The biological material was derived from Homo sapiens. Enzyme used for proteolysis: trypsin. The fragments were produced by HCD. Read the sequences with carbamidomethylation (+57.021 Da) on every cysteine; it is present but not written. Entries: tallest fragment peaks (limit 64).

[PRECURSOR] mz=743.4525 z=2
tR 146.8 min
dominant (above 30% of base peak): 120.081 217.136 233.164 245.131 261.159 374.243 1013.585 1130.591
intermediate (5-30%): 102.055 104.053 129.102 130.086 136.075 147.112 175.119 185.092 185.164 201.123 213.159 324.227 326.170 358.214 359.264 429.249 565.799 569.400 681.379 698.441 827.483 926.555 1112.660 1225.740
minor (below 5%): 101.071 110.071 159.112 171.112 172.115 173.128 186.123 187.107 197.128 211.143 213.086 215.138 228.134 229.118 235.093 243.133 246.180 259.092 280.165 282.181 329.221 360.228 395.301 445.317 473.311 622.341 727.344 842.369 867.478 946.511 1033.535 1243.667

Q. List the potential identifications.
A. IFLVSVEEPLLVK (99%)

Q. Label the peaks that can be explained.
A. 147.112 -> y1, 246.180 -> y2, 359.264 -> y3, 569.400 -> y5, 698.441 -> y6, 827.483 -> y7, 926.555 -> y8, 1013.585 -> y9, 1112.660 -> y10, 1225.740 -> y11, 261.159 -> b2, 374.243 -> b3, 473.311 -> b4, 129.102 -> y1-H2O, 130.086 -> y1-NH3, 233.164 -> a2, 445.317 -> a4, 159.112 -> internal VS-CO, 185.164 -> internal LV-CO, 187.107 -> internal VS, 201.123 -> internal VE-CO, 211.143 -> internal PL, 213.159 -> internal LV, 229.118 -> internal VE, 259.092 -> internal EE, 324.227 -> internal PLL, 360.228 -> internal FLV, 102.055 -> E immonium, 120.081 -> F immonium

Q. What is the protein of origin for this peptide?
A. Obscurin-like protein 1 (OBSL1, O75147), residues 1349 to 1361.

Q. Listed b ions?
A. b2, b3 and b4.

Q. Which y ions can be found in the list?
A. y1, y2, y3, y5, y6, y7, y8, y9, y10 and y11.

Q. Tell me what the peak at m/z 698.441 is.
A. m/z 698.441 represents y6, namely the last 6 residues (EPLLVK), charge 1+.